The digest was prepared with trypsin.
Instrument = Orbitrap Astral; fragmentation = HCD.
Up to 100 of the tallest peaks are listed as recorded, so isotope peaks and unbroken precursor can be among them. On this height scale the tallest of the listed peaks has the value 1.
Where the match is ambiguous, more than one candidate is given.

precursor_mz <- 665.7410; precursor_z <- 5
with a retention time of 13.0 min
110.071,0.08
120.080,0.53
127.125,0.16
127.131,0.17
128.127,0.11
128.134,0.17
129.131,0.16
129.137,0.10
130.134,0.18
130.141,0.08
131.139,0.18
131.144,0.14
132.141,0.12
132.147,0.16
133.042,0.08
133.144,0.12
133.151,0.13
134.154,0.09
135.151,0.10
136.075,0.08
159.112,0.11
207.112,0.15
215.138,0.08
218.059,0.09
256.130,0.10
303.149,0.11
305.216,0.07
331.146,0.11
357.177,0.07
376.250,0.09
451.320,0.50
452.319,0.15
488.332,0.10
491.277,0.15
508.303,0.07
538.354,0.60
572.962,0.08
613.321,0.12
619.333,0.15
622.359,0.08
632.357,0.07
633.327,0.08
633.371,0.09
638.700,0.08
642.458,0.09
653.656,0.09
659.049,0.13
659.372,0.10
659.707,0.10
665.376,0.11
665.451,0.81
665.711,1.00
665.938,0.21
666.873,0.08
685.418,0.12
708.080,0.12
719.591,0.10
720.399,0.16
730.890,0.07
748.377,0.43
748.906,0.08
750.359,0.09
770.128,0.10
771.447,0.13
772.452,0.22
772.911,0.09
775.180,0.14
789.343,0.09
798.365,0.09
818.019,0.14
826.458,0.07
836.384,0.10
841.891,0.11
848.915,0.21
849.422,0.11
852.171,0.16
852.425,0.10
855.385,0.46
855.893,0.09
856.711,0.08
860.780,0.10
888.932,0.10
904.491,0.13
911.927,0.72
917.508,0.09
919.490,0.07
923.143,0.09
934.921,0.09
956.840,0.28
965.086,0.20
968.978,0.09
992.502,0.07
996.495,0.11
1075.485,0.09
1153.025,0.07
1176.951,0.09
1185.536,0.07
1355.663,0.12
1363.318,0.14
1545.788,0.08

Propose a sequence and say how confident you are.
[TMTpro]-ADQELMTYSHDNIIC[Carbamidomethyl]GITSVSFSK[TMTpro] - 0.99

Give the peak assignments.
Imm-H 110.071 | Imm-F 120.080 | tag reporter 127.125 | tag reporter 127.131 | tag reporter 128.127 | tag reporter 128.134 | tag reporter 129.131 | tag reporter 129.137 | tag reporter 130.134 | tag reporter 130.141 | tag reporter 131.139 | tag reporter 131.144 | tag reporter 132.141 | tag reporter 132.147 | Imm-C(cam) 133.042 | tag reporter 133.144 | tag reporter 133.151 | tag reporter 134.154 | tag reporter 135.151 | Imm-Y 136.075 | b1+ 376.250 | y1+ 451.320 | y1+ M+1 452.319 | b2+ 491.277 | y2+ 538.354 | b3+ 619.333 | y3+ 685.418 | b4+ 748.377 | y4+ 772.452 | b11++ 798.365 | b12++ 855.385 | b12++ M+1 855.893 | b13++ 911.927 | b6+ 992.502

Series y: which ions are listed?
y1, y2, y3 and y4.

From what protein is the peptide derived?
Guanine nucleotide-binding protein G(I)/G(S)/G(T) subunit beta-1 (GNB1, P62873), residues 257 to 280.